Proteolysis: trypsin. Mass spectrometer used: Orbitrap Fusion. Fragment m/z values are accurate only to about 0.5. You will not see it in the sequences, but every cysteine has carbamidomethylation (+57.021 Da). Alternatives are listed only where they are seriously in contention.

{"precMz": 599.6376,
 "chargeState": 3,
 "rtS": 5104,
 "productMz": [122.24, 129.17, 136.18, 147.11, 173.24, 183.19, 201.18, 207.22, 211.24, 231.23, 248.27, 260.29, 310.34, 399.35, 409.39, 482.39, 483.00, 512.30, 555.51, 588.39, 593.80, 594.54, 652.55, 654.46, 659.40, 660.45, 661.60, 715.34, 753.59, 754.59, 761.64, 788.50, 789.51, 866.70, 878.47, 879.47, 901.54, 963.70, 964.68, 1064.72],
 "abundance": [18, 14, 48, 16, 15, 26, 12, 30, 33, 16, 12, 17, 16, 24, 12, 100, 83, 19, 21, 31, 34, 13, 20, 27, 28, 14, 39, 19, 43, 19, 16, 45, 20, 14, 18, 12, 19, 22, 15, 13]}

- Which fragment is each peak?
  399.35 y3 +SHR | 512.30 y4 +L | 659.40 y5 +F | 788.50 y6 +E | 901.54 y7 +I | 1064.72 y8 +Y | 661.60 y10++ +EQ | 761.64 y12++ +TV | 652.55 y10-H2O++ | 715.34 b6-H2O | 878.47 b7-H2O | 248.27 a2 | 593.80 p-H2O+++ | 136.18 imm Y | 660.45 y5 iso1 | 789.51 y6 iso1 | 879.47 b7-H2O iso1

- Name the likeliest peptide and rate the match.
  {"QFTVEQYIEFLSHR": 0.99}